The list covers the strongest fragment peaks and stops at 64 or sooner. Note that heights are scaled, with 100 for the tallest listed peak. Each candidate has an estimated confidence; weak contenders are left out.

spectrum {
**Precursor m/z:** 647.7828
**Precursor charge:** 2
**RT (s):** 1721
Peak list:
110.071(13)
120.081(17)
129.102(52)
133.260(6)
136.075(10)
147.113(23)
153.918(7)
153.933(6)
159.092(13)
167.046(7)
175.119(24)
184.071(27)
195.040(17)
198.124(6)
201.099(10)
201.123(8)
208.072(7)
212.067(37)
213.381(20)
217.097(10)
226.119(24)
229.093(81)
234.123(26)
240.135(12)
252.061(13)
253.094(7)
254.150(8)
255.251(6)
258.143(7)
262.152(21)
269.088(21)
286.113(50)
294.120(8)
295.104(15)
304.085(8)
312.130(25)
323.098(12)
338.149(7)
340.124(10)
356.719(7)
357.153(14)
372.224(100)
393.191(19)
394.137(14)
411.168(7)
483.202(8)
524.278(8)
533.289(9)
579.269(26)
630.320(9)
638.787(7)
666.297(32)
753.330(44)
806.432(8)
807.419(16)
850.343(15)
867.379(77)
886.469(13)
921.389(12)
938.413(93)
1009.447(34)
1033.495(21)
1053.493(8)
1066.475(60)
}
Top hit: NNGAANSSWMSR
Confidence: 0.99
Other contenders: none close
PTMs: none
Share of listed intensity explained: 53%
Bond coverage: 10 of 11
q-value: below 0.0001
Observed mass: 1293.551 Da
Order not fixed by the main ion series: none
Identified fragments: imm(W) (159.092), y1 (175.119), a2 (201.099), b2-NH3 (212.067), b2 (229.093), y2 (262.152), b3-NH3 (269.088), b3 (286.113), b4-NH3 (340.124), b4 (357.153), y3 (393.191), b5-NH3 (411.168), y4 (579.269), parent-H2O++ (638.787), y5 (666.297), y6 (753.330), y7-NH3 (850.343), y7 (867.379), y8-NH3 (921.389), y8 (938.413), y9 (1009.447), y10 (1066.475)

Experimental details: The analysed material came from Maribacter sp. MAR_2009_72. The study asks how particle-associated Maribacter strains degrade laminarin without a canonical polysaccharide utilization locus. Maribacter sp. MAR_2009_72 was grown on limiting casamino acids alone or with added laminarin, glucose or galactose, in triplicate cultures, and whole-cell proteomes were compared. Sample conditions: strain: MAR_2009_72 (DSM 29384); material: cells; medium: HaHa_100V with 0.3 g/L casamino acids; treatment: galactose; dose: 2 g/L; time: harvest at OD600 0.25. Digest: trypsin. MS/MS on Q Exactive HF, fragmentation by HCD.